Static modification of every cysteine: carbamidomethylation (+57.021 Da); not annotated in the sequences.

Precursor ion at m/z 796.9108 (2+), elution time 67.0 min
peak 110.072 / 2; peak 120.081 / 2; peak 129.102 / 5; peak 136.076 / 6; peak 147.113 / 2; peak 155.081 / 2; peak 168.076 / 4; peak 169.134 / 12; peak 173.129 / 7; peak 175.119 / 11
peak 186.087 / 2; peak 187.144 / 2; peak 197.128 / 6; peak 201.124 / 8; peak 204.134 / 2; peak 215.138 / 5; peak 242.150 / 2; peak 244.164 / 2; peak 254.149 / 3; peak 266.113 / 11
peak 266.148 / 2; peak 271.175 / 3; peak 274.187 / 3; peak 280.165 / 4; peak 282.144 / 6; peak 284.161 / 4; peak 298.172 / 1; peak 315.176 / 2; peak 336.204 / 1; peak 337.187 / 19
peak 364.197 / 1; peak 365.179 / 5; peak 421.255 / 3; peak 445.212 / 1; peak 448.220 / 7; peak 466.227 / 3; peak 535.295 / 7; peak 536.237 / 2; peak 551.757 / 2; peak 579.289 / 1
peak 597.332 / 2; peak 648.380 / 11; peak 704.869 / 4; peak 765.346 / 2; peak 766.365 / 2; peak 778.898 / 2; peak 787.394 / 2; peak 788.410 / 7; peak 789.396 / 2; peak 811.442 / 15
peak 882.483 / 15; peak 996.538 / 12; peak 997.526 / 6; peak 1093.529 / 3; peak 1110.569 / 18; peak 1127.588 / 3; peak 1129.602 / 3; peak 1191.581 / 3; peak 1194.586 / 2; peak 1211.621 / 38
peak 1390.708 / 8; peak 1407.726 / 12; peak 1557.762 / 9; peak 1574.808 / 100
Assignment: QGPVTNNAYLNFVR, probability 99%
PTMs: none
Precursor mass error: -2.3 ppm
Cleavages seen: 11 of 13
Order not fixed by the main ion series: Q1-G2, P3-V4
Labelled peaks:
120.081  F immonium
136.076  Y immonium
155.081  int GP
168.076  b(2)-18
169.134  int PV-28
173.129  int VT-28
175.119  y(1)
186.087  b(2)
197.128  int PV
201.124  int VT
254.149  int GPV
266.113  b(3)-17
274.187  y(2)
364.197  b(4)-18
365.179  b(4)-17
421.255  y(3)
466.227  b(5)-17
535.295  y(4)
579.289  b(6)-18
648.380  y(5)
765.346  b(8)-17
788.410  precursor-17^2
811.442  y(6)
882.483  y(7)
996.538  y(8)
1093.529  y(9)-17
1110.569  y(9)
1194.586  y(10)-17
1211.621  y(10)
1390.708  y(12)-17
1407.726  y(12)

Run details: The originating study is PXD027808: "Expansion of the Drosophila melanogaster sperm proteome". The sample analysed here came from Drosophila melanogaster. Recorded for this sample: strain: w1118; material: sperm from seminal vesicles; time: 7 days old; medium: cornmeal medium. The proteins had been digested by trypsin. MS used: Q Exactive.